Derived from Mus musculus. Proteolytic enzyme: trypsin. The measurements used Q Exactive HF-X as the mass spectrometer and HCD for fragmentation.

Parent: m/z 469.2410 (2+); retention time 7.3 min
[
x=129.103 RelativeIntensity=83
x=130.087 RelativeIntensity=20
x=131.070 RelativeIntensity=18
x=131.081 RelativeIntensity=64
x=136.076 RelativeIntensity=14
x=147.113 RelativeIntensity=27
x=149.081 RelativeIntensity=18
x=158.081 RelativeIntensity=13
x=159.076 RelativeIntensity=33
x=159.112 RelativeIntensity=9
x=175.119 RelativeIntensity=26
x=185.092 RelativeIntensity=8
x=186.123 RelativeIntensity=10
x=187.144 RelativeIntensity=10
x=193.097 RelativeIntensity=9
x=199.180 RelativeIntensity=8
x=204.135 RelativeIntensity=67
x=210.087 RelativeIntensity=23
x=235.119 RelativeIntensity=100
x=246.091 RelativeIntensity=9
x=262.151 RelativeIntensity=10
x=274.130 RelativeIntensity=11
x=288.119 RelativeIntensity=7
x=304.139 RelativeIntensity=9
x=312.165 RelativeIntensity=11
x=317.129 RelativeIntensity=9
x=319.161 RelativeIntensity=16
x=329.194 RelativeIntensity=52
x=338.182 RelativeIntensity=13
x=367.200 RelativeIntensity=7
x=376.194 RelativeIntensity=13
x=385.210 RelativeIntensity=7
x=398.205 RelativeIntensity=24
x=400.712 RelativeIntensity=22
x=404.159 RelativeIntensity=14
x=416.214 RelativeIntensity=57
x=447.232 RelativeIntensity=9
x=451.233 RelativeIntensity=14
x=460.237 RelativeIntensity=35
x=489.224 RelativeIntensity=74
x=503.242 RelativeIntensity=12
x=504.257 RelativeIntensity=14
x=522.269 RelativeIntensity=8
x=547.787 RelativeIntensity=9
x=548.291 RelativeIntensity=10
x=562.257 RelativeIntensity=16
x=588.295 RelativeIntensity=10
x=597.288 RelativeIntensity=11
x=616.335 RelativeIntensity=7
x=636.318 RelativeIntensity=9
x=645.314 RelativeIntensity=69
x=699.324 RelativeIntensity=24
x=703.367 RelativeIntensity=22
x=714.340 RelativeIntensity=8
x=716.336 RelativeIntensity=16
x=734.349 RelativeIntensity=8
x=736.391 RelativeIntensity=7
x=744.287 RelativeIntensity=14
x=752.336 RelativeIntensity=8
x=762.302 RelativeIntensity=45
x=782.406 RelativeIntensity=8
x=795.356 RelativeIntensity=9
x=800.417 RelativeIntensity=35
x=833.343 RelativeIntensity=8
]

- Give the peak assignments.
  235.12 b2
129.10 y1-H2O
204.14 y2
416.21 y4
460.24 p-H2O++
800.42 y8
147.11 y1
398.21 y4-H2O
703.37 y7
400.71 y8++
130.09 y1-NH3
716.34 b7-H2O
319.16 y3
504.26 b5-H2O
503.24 y5
597.29 internal-PSLSPN[+0.9840]
186.12 y2-H2O
304.14 b3-H2O
782.41 y8-H2O
522.27 b5
734.35 b7
616.34 y6
385.21 internal-PSLS

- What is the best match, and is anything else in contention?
  HPSLSPN[+0.9840]GK 0.99

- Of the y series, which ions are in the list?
  y1, y2, y3, y4, y5, y6, y7 and y8.

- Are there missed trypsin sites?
  None were missed.